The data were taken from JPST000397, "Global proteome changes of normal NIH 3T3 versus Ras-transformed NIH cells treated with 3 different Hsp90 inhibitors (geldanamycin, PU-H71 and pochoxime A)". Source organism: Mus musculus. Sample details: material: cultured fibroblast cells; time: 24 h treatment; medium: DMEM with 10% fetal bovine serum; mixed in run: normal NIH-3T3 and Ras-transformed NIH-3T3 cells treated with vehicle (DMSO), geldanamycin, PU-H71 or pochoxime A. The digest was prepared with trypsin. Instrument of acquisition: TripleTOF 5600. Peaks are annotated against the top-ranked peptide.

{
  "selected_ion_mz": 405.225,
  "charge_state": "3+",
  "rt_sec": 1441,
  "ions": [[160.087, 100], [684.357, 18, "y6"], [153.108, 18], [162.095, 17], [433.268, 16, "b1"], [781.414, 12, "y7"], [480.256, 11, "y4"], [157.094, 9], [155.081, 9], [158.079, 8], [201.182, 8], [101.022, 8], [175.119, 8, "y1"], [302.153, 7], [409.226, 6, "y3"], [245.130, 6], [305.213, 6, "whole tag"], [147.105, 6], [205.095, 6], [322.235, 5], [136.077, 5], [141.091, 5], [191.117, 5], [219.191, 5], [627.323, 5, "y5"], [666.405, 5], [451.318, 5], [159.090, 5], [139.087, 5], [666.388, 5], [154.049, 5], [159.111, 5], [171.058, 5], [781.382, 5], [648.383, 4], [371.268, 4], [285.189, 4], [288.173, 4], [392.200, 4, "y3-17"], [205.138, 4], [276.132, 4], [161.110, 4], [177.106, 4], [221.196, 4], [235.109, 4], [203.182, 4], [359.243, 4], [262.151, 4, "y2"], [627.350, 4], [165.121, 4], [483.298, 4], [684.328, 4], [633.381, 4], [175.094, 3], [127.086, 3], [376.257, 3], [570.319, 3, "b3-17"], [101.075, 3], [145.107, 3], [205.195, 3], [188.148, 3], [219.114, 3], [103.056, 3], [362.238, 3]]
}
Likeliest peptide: [iTRAQ8plex]-QPGFAFSR
Certainty: 99%
Mods: an iTRAQ 8-plex tag on the N-terminus
Calculated monoisotopic mass: 1212.6558 Da
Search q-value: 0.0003
Protein's organism: Mus musculus
Residues the ladder does not order: none